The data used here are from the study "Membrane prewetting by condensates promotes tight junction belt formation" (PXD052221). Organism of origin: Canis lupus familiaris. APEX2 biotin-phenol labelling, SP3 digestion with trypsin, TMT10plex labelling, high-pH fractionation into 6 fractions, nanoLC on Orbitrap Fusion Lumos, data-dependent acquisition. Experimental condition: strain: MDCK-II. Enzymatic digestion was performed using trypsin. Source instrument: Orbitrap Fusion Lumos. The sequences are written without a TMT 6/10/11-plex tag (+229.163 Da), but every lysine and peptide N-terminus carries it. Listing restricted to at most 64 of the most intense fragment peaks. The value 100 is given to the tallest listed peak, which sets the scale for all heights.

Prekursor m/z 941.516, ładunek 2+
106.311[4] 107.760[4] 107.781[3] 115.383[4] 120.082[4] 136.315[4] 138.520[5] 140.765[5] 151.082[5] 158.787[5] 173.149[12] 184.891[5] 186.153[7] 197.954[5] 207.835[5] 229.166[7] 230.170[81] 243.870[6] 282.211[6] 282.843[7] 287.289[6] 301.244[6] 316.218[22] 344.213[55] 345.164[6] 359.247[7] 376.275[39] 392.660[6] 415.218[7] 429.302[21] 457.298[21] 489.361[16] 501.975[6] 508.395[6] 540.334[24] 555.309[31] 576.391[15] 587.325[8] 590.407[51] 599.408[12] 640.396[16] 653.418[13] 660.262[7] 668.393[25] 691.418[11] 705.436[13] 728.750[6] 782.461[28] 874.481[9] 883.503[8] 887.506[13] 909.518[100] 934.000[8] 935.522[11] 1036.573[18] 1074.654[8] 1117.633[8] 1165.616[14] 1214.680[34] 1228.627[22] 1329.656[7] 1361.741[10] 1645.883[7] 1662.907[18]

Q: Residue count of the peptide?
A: Its length is 12 residues.

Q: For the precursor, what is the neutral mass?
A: 1881.017 Da. Working: subtract the proton mass 1.00728 from the m/z, then multiply by 2.

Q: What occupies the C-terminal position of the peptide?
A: Lysine, symbol K.

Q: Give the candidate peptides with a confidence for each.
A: NLM[Oxidation]IETTEDTIK, 99%

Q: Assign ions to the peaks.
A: tag ion at 230.170 | a1 at 316.218 | b1 at 344.213 | y1-17 at 359.247 | y1 at 376.275 | a2 at 429.302 | b2 at 457.298 | y2 at 489.361 | b3-64 at 540.334 | y3 at 590.407 | b4-64 at 653.418 | y4 at 705.436 | b5-64 at 782.461 | b6-64 at 883.503 | parent-64^2+ at 909.518 | y6 at 935.522 | y7 at 1036.573 | y8 at 1165.616 | b9-64 at 1228.627 | y10-64 at 1361.741

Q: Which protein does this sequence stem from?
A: RNA-binding protein 47 (RBM47, Q9XSR3), residues 254 to 265.